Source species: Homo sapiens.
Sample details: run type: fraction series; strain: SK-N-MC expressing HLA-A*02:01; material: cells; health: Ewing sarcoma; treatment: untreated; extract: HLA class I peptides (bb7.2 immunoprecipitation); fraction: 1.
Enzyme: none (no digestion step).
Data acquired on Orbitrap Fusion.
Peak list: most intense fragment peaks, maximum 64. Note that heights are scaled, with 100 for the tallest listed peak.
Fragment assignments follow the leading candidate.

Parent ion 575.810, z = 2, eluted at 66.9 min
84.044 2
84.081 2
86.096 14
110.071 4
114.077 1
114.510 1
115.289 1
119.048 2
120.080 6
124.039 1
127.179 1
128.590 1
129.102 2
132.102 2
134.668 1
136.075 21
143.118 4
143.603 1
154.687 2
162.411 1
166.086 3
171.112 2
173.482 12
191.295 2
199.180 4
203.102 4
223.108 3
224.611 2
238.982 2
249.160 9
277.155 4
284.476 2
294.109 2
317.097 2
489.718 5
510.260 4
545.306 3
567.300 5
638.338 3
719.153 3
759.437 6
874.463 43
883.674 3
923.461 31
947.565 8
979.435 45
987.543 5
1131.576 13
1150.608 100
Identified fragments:
- 132.102: y1 +L
- 545.306: y4 +RQE
- 759.437: y6 +TL
- 874.463: y7 +D
- 987.543: y8 +L
- 277.155: b2 +YL
- 510.260: b8++
- 249.160: a2
- 567.300: prec-NH3++
- 1150.608: prec
- 84.044: imm. E-H2O
- 86.096: imm. L/I
- 136.075: imm. Y
Peptide matches: {"YLDTLRQEL": "near certain, 99%"}
Modifications: none
Chemical formula: C51H83N13O17
Intensity explained: 54%
Cleavages seen: 5 of 8
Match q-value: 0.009
Protein match: Signal recognition particle receptor subunit beta (SRPRB, Q9Y5M8)
Protein positions: 22-30
Measured neutral mass: 1149.605 Da
Order not fixed by the main ion series: T4-L5, R6-E8